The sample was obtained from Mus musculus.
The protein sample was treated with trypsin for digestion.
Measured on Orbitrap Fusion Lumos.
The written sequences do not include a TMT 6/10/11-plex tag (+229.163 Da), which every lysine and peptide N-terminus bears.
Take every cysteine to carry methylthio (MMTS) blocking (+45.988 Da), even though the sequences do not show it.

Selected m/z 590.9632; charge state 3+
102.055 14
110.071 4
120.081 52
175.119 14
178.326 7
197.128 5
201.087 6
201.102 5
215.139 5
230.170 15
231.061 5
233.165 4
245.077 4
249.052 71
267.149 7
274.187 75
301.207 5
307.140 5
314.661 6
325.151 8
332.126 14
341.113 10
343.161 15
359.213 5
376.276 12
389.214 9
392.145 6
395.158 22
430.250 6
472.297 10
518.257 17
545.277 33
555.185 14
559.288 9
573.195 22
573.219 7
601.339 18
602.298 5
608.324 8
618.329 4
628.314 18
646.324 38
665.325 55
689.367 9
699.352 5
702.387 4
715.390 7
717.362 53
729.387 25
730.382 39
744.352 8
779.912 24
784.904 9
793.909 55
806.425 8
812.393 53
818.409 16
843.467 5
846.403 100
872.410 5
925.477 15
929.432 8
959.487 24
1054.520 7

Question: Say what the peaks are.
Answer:
102.06 → imm. E
120.08 → imm. F
175.12 → y1
201.09 → int. AE
230.17 → tag ion
245.08 → int. Q[Deamidated]D
274.19 → y2
301.21 → b1
389.21 → y3
392.15 → int. FED
430.25 → b2
518.26 → y4
545.28 → b3
618.33 → a4
628.31 → b4-H2O
646.32 → b4
665.33 → y5
689.37 → a5
699.35 → b5-H2O
717.36 → b5
812.39 → y6
818.41 → a6
846.40 → b6
925.48 → y7
959.49 → b7
1054.52 → y8

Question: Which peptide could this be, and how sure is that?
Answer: {"AQ[Deamidated]DTAELFFEDVR": 0.99}

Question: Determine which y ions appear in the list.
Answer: y1, y2, y3, y4, y5, y6, y7 and y8.

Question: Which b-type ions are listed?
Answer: b1, b2, b3, b4, b5, b6 and b7.

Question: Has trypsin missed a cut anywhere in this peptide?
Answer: It has none.